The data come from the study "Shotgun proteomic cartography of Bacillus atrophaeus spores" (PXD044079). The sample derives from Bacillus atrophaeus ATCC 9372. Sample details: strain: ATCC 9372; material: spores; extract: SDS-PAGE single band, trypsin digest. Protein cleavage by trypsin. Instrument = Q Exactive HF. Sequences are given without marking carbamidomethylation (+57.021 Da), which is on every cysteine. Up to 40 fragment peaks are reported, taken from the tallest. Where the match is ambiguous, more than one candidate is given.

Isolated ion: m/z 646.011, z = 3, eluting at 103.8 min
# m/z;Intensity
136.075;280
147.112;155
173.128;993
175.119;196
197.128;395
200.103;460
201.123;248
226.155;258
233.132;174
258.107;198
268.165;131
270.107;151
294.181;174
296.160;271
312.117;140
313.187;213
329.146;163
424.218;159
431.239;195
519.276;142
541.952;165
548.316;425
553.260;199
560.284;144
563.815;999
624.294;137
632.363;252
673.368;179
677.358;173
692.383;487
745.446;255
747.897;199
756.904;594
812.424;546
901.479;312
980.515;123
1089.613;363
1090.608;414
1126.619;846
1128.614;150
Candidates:
1. (-17.03)-QLAQEASVPKEVIEHFK - confident, 99%
Mods: cyclisation to pyroglutamate on the N-terminus; Calculated mass: 1935.0102 Da; Explained intensity: 61%; Cleavages seen: 11 of 16; Protein: Citrate synthase (BATR1942_12355, A0ABM5LZZ4); Location: 65-81; Species: Bacillus atrophaeus; Order not fixed by the main ion series: Q1-A3, S7-V8, P9-K10, E11-V12
What each peak is: y1 (147.112); y2 (294.181); y3 (431.239); y4 (560.284); y5 (673.368); y7 (901.479); y9 (1126.619); y9²⁺ (563.815); y12²⁺ (692.383); y13²⁺ (756.904); b3 (296.160); b4 (424.218); b5 (553.260); b6 (624.294); y13-H2O²⁺ (747.897); y14-NH3²⁺ (812.424); a2 (197.128); a3 (268.165); int(AQ) (200.103); int(PK) (226.155); int(QE) (258.107); int(LAQ) (313.187); int(AQE) (329.146)